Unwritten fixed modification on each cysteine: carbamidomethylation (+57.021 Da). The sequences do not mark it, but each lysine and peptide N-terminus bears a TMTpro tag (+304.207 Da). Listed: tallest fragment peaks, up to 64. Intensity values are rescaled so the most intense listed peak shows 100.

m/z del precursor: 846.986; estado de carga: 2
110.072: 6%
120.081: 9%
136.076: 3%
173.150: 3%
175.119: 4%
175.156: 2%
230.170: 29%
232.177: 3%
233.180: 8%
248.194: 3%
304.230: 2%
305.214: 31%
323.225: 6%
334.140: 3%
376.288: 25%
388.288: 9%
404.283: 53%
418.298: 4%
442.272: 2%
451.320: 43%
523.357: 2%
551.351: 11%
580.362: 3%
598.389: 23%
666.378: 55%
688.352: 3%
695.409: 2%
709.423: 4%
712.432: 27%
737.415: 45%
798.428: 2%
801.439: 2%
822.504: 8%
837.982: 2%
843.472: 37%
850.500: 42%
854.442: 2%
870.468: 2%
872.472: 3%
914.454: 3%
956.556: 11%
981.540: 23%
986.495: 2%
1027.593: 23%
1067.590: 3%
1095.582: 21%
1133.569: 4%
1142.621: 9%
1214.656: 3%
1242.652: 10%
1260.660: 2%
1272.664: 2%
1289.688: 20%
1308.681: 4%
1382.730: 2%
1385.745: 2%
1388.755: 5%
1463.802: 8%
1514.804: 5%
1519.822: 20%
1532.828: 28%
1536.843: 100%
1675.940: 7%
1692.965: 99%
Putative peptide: VFDAIMNFK, 0.99
PTMs: only the fixed ones
Elemental formula: C67[13C]14H127N13[15N]4O19S
Theoretical neutral mass: 1691.9566 Da
Bonds covered: 8 of 8
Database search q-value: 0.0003
Marked peaks:
m/z 120.081: imm(F)
m/z 305.214: intact tag
m/z 334.140: internal FDA
m/z 376.288: a1+
m/z 404.283: b1+
m/z 451.320: y1+
m/z 523.357: a2+
m/z 551.351: b2+
m/z 598.389: y2+
m/z 666.378: b3+
m/z 695.409: y3-NH3+
m/z 709.423: a4+
m/z 712.432: y3+
m/z 737.415: b4+
m/z 822.504: a5+
m/z 837.982: precursor-H2O++
m/z 843.472: y4+
m/z 850.500: b5+
m/z 956.556: y5+
m/z 981.540: b6+
m/z 1027.593: y6+
m/z 1067.590: a7+
m/z 1095.582: b7+
m/z 1142.621: y7+
m/z 1214.656: a8+
m/z 1242.652: b8+
m/z 1272.664: y8-NH3+
m/z 1289.688: y8+
m/z 1692.965: precursor+

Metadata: Organism(s): Python bivittatus. Sample conditions: material: heart ventricle tissue; mixed: pooled feeding timepoints (TMT multiplex). Enzymatic digestion was performed using trypsin. MS instrument: Q Exactive HF-X. Processing: isotope clusters collapsed and converted to charge 1; other peaks left as measured.